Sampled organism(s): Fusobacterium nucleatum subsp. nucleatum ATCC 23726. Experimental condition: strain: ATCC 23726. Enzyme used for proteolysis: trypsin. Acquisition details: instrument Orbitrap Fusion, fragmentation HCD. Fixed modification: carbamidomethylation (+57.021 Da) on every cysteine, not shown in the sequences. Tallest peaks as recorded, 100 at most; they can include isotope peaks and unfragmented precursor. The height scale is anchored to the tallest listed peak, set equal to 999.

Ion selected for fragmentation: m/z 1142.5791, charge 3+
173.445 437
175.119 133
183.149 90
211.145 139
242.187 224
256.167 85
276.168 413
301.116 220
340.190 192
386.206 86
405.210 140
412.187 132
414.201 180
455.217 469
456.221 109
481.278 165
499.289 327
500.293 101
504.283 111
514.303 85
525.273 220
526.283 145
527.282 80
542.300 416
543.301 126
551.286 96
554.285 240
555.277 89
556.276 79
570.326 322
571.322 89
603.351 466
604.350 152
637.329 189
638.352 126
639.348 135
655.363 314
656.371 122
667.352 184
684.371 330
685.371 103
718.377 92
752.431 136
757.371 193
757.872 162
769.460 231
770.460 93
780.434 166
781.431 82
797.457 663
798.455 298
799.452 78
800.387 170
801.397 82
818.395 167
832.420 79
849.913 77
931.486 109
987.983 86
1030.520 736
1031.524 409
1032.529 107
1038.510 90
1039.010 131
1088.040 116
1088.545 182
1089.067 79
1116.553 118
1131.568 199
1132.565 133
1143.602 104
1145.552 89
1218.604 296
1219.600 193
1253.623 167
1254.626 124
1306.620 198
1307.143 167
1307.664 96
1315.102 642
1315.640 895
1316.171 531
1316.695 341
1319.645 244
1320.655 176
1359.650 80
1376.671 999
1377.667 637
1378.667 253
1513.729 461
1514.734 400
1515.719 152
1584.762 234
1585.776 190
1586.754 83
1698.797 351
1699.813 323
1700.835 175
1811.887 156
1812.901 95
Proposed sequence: AALKDANIPLEDVTYINAHGTSTPTNDVVETR (high)
Mods: none; Chemical formula: C147H237N41O53; Theoretical neutral mass: 3424.7110 Da; Error: +1.3 ppm; Matched intensity: 67%; Bond coverage: 25 of 31; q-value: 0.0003; Protein match: 3-oxoacyl-[acyl-carrier-protein] synthase 2 (fabF, D5RC74); Position in protein: 285-316; Measured neutral mass: 3424.715 Da; Order taken from the database: A1-L3, K4-D5, P9-E11, P24-T25
Assigned peaks: y1+ = 175.119 | internal IP-CO = 183.149 | internal IP = 211.145 | internal LK = 242.187 | b3+ = 256.167 | y2+ = 276.168 | internal DAN = 301.116 | internal PLE = 340.190 | y3+ = 405.210 | internal DANI = 414.201 | internal PLED = 455.217 | internal PLED M+1 = 456.221 | b5-H2O+ = 481.278 | b5+ = 499.289 | b5+ M+1 = 500.293 | y4+ = 504.283 | internal PLEDV = 554.285 | b6+ = 570.326 | y5+ = 603.351 | y5+ M+1 = 604.350 | a7+ = 656.371 | b7-NH3+ = 667.352 | b7+ = 684.371 | b7+ M+1 = 685.371 | y6+ = 718.377 | y14++ = 757.371 | y14++ M+1 = 757.872 | a8+ = 769.460 | a8+ M+1 = 770.460 | b8-NH3+ = 780.434 | b8-NH3+ M+1 = 781.431 | b8+ = 797.457 | b8+ M+1 = 798.455 | b8+ M+2 = 799.452 | y7+ = 832.420 | y16++ = 849.913 | y18++ = 987.983 | y9+ = 1030.520 | y9+ M+1 = 1031.524 | y9+ M+2 = 1032.529 | y19++ = 1038.510 | y19++ M+1 = 1039.010 | y20++ = 1088.040 | y20++ M+1 = 1088.545 | y10+ = 1131.568 | y10+ M+1 = 1132.565 | y21++ = 1145.552 | y11+ = 1218.604 | y11+ M+1 = 1219.600 | y24-NH3++ = 1306.620 | y12+ = 1319.645 | y12+ M+1 = 1320.655 | y13-NH3+ = 1359.650 | y13+ = 1376.671 | y13+ M+1 = 1377.667 | y13+ M+2 = 1378.667 | y14+ = 1513.729 | y14+ M+1 = 1514.734 | y15+ = 1584.762 | y15+ M+1 = 1585.776 | y16+ = 1698.797 | y16+ M+1 = 1699.813 | y17+ = 1811.887 | y17+ M+1 = 1812.901